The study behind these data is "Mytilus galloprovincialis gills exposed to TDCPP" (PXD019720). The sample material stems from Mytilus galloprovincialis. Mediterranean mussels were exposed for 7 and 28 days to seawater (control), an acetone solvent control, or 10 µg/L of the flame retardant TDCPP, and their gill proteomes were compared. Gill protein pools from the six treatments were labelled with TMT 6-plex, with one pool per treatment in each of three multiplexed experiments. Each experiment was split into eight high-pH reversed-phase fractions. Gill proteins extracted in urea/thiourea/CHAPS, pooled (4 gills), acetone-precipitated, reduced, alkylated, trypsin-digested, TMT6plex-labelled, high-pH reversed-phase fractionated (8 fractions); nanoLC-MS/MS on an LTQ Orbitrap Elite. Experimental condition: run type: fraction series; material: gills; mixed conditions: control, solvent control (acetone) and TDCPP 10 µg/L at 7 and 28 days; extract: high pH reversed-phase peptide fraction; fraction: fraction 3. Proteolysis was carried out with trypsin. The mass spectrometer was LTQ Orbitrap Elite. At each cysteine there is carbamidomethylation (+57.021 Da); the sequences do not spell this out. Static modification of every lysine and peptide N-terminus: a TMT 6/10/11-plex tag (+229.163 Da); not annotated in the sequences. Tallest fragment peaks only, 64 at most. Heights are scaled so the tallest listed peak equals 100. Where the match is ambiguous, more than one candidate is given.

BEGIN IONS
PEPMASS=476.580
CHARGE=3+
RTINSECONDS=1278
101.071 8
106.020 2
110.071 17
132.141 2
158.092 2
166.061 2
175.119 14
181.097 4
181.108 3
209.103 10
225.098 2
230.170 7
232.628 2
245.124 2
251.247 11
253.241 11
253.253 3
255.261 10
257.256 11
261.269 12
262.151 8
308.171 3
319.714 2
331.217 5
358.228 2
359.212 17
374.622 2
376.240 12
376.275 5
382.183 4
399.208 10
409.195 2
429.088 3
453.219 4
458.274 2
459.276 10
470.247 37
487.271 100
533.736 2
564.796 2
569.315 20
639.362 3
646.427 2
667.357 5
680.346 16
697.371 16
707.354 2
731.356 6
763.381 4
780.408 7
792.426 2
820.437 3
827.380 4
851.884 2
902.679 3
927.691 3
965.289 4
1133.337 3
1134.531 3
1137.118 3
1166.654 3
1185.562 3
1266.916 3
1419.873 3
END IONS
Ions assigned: {"175.119": "y1 +R", "262.151": "y2 +S", "399.208": "y3 +H", "470.247": "y4 +A", "569.315": "y5 +V", "697.371": "y6 +Q", "359.212": "b1 +E", "487.271": "b2 +Q", "731.356": "b4 +PM[+15.9949]", "158.092": "y1-NH3", "245.124": "y2-NH3", "382.183": "y3-NH3", "453.219": "y4-NH3", "680.346": "y6-NH3", "780.408": "y7-CH4SO", "827.380": "y7-NH3", "667.357": "b4-CH4SO", "331.217": "a1", "459.276": "a2", "181.108": "int AH-CO", "209.103": "int AH", "225.098": "int HS", "308.171": "int VAH", "101.071": "immonium Q", "110.071": "immonium H", "230.170": "tag ion"}
Sequence: EQPM[+15.9949]QVAHSR [0.99]
Elemental formula: C56[13C]4H99N18[15N]O19S; Monoisotopic mass: 1426.7190 Da; Intensity explained: 69%; Backbone bonds with an ion: 8 of 9; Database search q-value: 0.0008; Protein: Tektin (MGAL_10B026084, A0A8B6GHQ1); Residues: 442-451; Species: Mytilus galloprovincialis; Order not shown by the fragments: P3-M4